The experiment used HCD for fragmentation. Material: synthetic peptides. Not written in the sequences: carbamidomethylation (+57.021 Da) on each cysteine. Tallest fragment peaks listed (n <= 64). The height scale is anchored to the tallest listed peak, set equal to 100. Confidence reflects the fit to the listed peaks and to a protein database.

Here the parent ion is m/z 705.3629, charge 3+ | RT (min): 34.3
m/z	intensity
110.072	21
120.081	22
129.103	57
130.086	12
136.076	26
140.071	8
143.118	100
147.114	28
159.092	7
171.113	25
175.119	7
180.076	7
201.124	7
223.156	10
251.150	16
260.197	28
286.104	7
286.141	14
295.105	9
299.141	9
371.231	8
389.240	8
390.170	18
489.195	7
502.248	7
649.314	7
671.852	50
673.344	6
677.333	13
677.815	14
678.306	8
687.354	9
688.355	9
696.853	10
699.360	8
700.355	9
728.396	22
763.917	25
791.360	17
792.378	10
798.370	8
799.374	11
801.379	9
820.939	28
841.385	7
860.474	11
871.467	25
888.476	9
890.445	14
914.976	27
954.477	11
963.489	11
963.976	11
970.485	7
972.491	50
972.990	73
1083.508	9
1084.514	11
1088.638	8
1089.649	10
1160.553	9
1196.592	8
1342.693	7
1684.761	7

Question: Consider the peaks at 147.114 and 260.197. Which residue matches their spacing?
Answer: Spacing 113.083 -> leucine or isoleucine (L/I), residue mass 113.084.

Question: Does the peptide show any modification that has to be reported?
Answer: No reportable modification.

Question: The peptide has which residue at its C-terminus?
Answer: Residue: lysine (K).

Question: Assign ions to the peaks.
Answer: 129.103 y1-18 | 130.086 y1-17 | 143.118 a2 | 147.114 y1 | 171.113 b2 | 260.197 y2 | 286.141 b3 | 371.231 y3-18 | 389.240 y3 | 671.852 y12^2+ | 699.360 prec-18^3+ | 728.396 y13^2+ | 763.917 y14^2+ | 798.370 b16-17^2+ | 820.939 y15^2+ | 860.474 y8 | 871.467 y16^2+ | 914.976 y17^2+ | 963.489 y18-18^2+ | 963.976 y18-17^2+ | 972.491 y18^2+ | 972.990 y18^2+ isotope | 1342.693 y12

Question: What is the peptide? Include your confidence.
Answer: GIDSTNALPRNDGTEALEIK 99%

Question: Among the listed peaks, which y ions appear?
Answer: y1, y2, y3, y8, y12, y13, y14, y15, y16, y17 and y18.